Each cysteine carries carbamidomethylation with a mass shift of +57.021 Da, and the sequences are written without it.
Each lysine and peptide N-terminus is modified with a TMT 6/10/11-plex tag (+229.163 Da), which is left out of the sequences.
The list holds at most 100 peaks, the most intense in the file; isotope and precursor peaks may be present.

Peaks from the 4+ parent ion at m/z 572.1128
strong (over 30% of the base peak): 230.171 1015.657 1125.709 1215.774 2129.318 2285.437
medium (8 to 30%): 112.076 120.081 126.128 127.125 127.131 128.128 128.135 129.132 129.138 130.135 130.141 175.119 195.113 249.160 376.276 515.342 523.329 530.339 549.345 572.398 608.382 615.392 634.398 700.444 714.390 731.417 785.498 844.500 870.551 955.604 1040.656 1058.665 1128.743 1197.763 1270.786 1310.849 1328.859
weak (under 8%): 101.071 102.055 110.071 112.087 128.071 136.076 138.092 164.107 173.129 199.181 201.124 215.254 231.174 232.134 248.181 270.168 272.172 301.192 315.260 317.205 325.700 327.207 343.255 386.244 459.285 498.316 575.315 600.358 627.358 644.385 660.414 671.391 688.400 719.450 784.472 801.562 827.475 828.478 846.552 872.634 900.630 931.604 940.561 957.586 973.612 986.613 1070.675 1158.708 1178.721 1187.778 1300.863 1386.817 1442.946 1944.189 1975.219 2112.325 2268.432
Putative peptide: IKTVDISLILSEAIRR (99%)
Theoretical neutral mass: 2284.4248 Da
Error: -1.2 ppm
Matched intensity: 57%
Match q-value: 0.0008
From protein: Phosphoribosyl pyrophosphate synthase-associated protein 1 (PRPSAP1, Q14558)
Organism: Homo sapiens
Measured neutral mass: 2284.422 Da
Residues whose order the peaks leave open: K2-T3, A13-R15
Peak identities:
* 102.055 = imm(E)
* 112.087 = imm(R-NH3)
* 126.128 = reporter ion
* 127.125 = reporter ion
* 127.131 = reporter ion
* 128.128 = reporter ion
* 128.135 = reporter ion
* 129.132 = reporter ion
* 129.138 = reporter ion
* 130.135 = reporter ion
* 130.141 = reporter ion
* 175.119 = y(1)
* 230.171 = tag ion
* 231.174 = tag ion M+1
* 315.260 = a(1)
* 343.255 = b(1)
* 498.316 = y(4)-NH3
* 515.342 = y(4)
* 627.358 = y(5)-NH3
* 644.385 = y(5)
* 714.390 = y(6)-NH3
* 731.417 = y(6)
* 801.562 = b(3)
* 827.475 = y(7)-NH3
* 844.500 = y(7)
* 872.634 = a(4)
* 900.630 = b(4)
* 940.561 = y(8)-NH3
* 957.586 = y(8)
* 1015.657 = b(5)
* 1070.675 = y(9)
* 1128.743 = b(6)
* 1187.778 = a(7)
* 1197.763 = b(7)-H2O
* 1215.774 = b(7)
* 1270.786 = y(11)
* 1300.863 = a(8)
* 1310.849 = b(8)-H2O
* 1328.859 = b(8)
* 2285.437 = parent

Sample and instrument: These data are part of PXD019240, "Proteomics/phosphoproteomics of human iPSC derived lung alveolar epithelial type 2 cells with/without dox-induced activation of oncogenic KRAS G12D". Species: Homo sapiens. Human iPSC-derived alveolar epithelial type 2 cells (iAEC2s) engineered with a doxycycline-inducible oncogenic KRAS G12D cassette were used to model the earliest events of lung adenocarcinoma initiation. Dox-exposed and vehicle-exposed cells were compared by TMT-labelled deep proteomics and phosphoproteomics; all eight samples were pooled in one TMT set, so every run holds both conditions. Experimental condition: strain: iPSC line with NKX2-1 GFP and SFTPC tdTomato reporters; material: iPSC-derived alveolar epithelial type 2 cells; genotype: doxycycline-inducible KRAS G12D in AAVS1; extract: whole proteome; tmt mix: doxycycline vs vehicle. Digested with trypsin. Instrument: Q Exactive HF-X. Fragment peaks have been charge-reduced to 1+ wherever their charge could be determined.